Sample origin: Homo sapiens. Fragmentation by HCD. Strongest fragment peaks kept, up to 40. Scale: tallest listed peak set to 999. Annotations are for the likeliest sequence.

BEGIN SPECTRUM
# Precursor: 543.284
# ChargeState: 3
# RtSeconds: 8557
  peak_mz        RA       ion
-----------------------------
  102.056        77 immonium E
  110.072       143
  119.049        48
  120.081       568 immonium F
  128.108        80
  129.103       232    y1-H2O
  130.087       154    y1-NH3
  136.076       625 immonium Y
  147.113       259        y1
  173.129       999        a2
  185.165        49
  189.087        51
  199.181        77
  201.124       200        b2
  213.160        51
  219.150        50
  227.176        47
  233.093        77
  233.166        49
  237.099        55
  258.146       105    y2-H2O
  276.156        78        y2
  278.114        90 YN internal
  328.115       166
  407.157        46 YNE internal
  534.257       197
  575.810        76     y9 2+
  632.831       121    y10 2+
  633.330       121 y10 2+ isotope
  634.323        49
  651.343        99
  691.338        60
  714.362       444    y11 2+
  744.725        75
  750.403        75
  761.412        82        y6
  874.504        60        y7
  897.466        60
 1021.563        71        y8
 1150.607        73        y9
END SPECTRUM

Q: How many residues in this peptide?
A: A total of 13 residues.

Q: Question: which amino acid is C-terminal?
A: It is lysine (K).

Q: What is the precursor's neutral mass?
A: Neutral mass: 1626.830 Da; formula: (m/z − 1.00728) × 3.

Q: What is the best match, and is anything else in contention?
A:
1. SIYNEFLERTVEK 99%

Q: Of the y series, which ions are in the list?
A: y1, y2, y6, y7, y8, y9, y10 and y11.

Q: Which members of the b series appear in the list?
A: b2.